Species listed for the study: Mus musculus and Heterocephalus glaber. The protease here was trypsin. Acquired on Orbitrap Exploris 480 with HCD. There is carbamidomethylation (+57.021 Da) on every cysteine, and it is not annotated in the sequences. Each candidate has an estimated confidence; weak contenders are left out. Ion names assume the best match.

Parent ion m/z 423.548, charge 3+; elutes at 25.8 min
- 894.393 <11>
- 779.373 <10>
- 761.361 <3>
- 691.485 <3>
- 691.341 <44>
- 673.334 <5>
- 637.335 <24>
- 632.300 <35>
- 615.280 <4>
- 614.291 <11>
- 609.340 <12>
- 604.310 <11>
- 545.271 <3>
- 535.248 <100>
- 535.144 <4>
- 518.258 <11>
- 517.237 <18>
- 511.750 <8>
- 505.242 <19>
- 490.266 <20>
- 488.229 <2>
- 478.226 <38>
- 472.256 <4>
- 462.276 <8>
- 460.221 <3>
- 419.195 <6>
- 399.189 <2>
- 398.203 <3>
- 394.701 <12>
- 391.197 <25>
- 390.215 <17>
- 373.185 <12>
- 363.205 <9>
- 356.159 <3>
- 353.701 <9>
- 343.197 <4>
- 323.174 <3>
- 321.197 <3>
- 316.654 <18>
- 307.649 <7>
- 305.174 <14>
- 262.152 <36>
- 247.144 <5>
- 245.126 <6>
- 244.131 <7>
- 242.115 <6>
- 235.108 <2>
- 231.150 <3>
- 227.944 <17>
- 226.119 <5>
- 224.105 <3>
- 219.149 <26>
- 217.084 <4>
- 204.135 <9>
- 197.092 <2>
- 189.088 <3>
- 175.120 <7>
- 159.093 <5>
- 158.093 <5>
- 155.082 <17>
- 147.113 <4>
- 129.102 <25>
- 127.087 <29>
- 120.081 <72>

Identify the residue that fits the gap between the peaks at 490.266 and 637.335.
Here the gap is 147.069, a match for phenylalanine (F) with its residue mass of 147.068.

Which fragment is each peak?
* 175.120 = y1+
* 262.152 = y2+
* 391.197 = y3+
* 478.226 = y4+
* 535.248 = y5+
* 632.300 = y6+
* 316.654 = y6++
* 779.373 = y7+
* 894.393 = y8+
* 511.750 = y9++
* 247.144 = b2+
* 490.266 = b4+
* 637.335 = b5+
* 158.093 = y1-NH3+
* 245.126 = y2-NH3+
* 373.185 = y3-H2O+
* 460.221 = y4-H2O+
* 517.237 = y5-H2O+
* 614.291 = y6-H2O+
* 615.280 = y6-NH3+
* 307.649 = y6-H2O++
* 761.361 = y7-H2O+
* 472.256 = b4-H2O+
* 219.149 = a2+
* 609.340 = a5+
* 189.088 = internal-SE-CO
* 217.084 = internal-SE
* 244.131 = internal-KD
* 343.197 = internal-VKD
* 120.081 = imm(F)

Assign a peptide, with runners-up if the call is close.
FVKDFPGSESR
ID confidence: high, 99%
Likely co-fragmented peptide: GPSVDWGK (2+), giving y1+ 147.113, b2+ 155.082, y2+ 204.135, b3+ 242.115, y3+ 390.215, y4+ 505.242, y5+ 604.310, y6+ 691.341